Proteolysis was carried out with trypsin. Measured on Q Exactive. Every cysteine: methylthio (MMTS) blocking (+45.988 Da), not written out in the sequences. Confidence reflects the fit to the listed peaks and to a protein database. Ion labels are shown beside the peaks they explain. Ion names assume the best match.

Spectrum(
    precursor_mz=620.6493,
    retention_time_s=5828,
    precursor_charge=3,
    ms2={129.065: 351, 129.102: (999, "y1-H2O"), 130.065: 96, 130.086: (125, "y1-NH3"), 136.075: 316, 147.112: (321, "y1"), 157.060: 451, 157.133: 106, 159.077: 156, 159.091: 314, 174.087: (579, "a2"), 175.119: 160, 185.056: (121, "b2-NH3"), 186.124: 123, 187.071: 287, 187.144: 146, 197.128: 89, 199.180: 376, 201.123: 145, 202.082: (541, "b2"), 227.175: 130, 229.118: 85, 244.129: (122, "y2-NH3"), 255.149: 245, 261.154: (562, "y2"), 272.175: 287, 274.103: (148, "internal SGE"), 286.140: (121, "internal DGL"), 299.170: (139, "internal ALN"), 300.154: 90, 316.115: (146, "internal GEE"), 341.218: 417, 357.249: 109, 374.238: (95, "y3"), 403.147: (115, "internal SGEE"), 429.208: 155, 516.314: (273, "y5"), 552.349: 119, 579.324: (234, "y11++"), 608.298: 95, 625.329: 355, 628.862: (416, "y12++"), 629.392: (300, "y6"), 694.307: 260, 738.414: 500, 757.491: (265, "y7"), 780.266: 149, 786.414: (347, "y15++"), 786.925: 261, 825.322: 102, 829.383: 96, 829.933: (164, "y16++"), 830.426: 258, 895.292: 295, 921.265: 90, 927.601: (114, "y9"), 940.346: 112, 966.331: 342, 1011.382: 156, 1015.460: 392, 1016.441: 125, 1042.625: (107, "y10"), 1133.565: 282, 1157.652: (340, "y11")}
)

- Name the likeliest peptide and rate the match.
  NSSGEEVDDGLKLAALNK, confident, 99%

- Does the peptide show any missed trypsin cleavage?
  1: after K12.

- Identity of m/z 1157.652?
  The peak at m/z 1157.652 is y11: the last 11 residues (DDGLKLAALNK), charge 1+.

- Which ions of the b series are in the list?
  b2.